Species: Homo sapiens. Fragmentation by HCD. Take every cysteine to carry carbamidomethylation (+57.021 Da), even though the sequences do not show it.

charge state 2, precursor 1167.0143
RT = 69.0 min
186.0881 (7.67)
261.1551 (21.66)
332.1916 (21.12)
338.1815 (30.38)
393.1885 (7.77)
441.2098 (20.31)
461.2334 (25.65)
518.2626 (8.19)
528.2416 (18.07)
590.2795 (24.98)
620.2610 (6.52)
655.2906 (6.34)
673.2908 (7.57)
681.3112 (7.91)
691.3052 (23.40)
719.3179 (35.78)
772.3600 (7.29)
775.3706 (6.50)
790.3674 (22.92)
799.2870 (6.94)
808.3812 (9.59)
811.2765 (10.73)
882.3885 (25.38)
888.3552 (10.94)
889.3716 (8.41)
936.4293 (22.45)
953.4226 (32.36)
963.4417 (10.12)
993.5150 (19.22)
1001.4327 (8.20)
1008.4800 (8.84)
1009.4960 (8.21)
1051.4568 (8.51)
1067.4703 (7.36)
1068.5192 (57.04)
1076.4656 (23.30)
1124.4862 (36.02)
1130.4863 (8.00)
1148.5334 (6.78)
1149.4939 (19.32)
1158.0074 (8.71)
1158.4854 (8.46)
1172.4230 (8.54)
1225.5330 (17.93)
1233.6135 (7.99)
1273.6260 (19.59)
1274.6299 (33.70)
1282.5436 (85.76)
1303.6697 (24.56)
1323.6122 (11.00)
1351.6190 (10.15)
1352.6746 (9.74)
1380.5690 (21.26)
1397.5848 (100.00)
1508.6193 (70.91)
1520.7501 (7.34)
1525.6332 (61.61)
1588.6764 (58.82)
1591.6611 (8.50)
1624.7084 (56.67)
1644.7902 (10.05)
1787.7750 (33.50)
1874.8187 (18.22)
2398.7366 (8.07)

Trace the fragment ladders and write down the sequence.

In neutral form, the 2+ precursor at m/z 1167.0143 has a mass of 2332.014 Da.

y series, read from the C-terminus, beginning at water plus a proton (19.018):
y2 261.1551: +242.1373 = a gap that could be E + L/I, or K + N
y3 332.1916: +71.0365 = A
y4 461.2334: +129.0418 = E
y5 590.2795: +129.0461 = E
y6 719.3179: +129.0384 = E
y7 882.3885: +163.0706 = Y
y8 953.4226: +71.0341 = A
y9 1067.4703: +114.0477 = N
y10 1124.4862: +57.0159 = G
y11 1225.5330: +101.0468 = T
y12 1282.5436: +57.0106 = G
y13 1397.5848: +115.0412 = a mass that would fit D
y14 1525.6332: +128.0484 = Q
y15 1624.7084: +99.0752 = V
y16 1787.7750: +163.0666 = Y
y17 1874.8187: +87.0437 = S
The whole peptide (MH+) lies 458.20 above the last y ion, matching a stretch that the mass alone does not identify

b series from the N-terminal end, starting value H+ (1.007):
b 808.3812: +807.3739 = a stretch that the mass alone does not identify
b 936.4293: +128.0481 = Q
b 1051.4568: +115.0275 = a mass that would fit D

These steps get as far as [458.20]SYVQ[115.0275]GTGNAYEEEA[242.1373], leaving the gaps open.

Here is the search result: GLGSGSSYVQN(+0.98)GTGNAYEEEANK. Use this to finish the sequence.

GLGSGS accounts for the 458.20 gap (calc. 458.213).
N(+0.98) accounts for the 115.0275 gap (calc. 115.027).
NK accounts for the 242.1373 gap (calc. 242.138).
Peptide mass: 2332.009 Da (calculated).

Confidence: 99%
Assignments: 261.1551 y2; 332.1916 y3; 461.2334 y4; 590.2795 y5; 719.3179 y6; 882.3885 y7; 953.4226 y8; 1067.4703 y9; 1124.4862 y10; 1225.5330 y11; 1282.5436 y12; 1397.5848 y13; 1525.6332 y14; 1624.7084 y15; 1787.7750 y16; 1874.8187 y17; 808.3812 b9; 936.4293 b10; 1051.4568 b11; 1380.5690 y13-NH3; 1508.6193 y14-NH3; 1001.4327 y19-NH3^2; 441.2098 b6-H2O; 528.2416 b7-H2O; 691.3052 b8-H2O; 790.3674 b9-H2O; 1158.0074 p-H2O^2; 1158.4854 p-NH3^2; 186.0881 internal-NA